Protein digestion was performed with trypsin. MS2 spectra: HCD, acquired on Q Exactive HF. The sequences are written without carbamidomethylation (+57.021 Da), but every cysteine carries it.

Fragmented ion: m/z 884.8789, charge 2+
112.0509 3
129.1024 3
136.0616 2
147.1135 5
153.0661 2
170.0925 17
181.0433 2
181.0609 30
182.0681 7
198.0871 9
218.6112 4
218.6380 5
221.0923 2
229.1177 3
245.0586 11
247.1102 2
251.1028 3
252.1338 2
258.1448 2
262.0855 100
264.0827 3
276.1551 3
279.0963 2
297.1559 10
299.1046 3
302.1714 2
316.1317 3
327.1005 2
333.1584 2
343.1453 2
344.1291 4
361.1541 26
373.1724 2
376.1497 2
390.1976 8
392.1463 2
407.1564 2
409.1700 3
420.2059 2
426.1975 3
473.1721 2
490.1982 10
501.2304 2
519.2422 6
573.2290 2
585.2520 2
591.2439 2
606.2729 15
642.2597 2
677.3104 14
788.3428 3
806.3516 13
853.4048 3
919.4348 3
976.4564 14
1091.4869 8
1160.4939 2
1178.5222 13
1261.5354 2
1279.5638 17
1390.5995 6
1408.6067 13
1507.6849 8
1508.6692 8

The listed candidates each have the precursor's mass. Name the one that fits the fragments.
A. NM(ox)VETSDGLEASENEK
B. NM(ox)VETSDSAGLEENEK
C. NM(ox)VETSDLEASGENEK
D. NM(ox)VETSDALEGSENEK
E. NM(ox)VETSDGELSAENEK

A, NM(ox)VETSDGLEASENEK. Number of matched b and y ions: 18 for A, 14 for B, 14 for C, 15 for D and 16 for E.

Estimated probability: 99%
Interpreted peaks: y1 = 147.1135 | y2 = 276.1551 | y3 = 390.1976 | y4 = 519.2422 | y5 = 606.2729 | y6 = 677.3104 | y7 = 806.3516 | y8 = 919.4348 | y9 = 976.4564 | y10 = 1091.4869 | y11 = 1178.5222 | y12 = 1279.5638 | y13 = 1408.6067 | y14 = 1507.6849 | b2 = 262.0855 | b3 = 361.1541 | b4 = 490.1982 | b5 = 591.2439 | y1-H2O = 129.1024 | y2-H2O = 258.1448 | y3-NH3 = 373.1724 | y4-H2O = 501.2304 | y7-H2O = 788.3428 | y13-H2O = 1390.5995 | b2-CH4SO = 198.0871 | b2-NH3 = 245.0586 | b3-CH4SO = 297.1559 | b3-H2O = 343.1453 | b3-NH3 = 344.1291 | b4-CH4SO = 426.1975 | b4-NH3 = 473.1721 | b5-H2O = 573.2290 | a3 = 333.1584 | internal VE = 229.1177 | internal M(ox)V = 247.1102